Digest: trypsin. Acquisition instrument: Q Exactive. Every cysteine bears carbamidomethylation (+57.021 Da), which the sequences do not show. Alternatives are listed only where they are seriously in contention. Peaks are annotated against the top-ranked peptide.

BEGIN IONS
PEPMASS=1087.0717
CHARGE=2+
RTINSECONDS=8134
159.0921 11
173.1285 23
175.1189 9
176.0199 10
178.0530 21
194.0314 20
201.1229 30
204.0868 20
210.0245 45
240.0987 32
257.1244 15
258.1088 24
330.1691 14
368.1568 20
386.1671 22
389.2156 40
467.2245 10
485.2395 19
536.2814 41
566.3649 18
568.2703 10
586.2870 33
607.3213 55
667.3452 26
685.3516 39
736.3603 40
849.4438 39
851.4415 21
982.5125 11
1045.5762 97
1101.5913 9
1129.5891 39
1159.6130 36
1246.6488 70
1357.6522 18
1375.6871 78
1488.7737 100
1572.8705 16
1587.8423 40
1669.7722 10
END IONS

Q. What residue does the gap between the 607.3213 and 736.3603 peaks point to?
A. Delta = 129.0390; match: glutamate (E) (residue mass 129.0426).

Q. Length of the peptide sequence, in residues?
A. Number of residues: 20.

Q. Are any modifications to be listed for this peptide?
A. No.

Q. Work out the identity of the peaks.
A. 389.2156: y4+, 536.2814: y5+ +F, 607.3213: y6+ +A, 736.3603: y7+ +E, 849.4438: y8+ +L, 1045.5762: y10+ +PV, 1159.6130: y11+ +N, 1246.6488: y12+ +S, 1375.6871: y13+ +E, 1488.7737: y14+ +L, 1587.8423: y15+ +V, 201.1229: b2+ +TV, 330.1691: b3+ +E, 586.2870: b5+ +QQ, 685.3516: b6+ +V, 568.2703: b5-H2O+, 667.3452: b6-H2O+, 173.1285: a2+, 240.0987: internal EQ-H2O, 257.1244: internal QQ, 258.1088: internal EQ, 368.1568: internal EQQ-H2O, 386.1671: internal EQQ, 485.2395: internal VEQQ

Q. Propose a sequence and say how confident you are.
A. TVEQQVLESNPVLEAFGNAK
Confidence: probable, 90%